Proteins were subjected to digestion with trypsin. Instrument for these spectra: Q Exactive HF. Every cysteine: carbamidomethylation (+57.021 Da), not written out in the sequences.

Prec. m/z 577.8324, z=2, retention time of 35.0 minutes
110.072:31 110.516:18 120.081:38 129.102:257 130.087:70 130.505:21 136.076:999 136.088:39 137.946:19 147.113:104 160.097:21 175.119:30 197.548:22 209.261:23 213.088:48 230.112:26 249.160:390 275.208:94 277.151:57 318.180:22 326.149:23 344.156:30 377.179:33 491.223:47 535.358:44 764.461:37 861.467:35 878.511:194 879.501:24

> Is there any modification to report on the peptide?
None to report.

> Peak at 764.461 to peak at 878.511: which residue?
gap=114.050; residue=asparagine (N); residue mass=114.043

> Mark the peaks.
120.081: imm F, 129.102: y1-H2O, 130.087: y1-NH3, 136.076: imm Y, 147.113: y1, 230.112: TQ internal, 249.160: a2, 275.208: y2, 277.151: b2, 344.156: NTQ internal, 377.179: TQF internal, 491.223: NTQF internal, 535.358: y4, 764.461: y6, 861.467: y7-NH3, 878.511: y7

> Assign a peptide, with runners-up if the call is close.
YLNTQFIKK 99%

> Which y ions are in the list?
y1, y2, y4, y6 and y7.

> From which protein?
Cullin-2 (CUL2, Q13617), residues 107 to 115.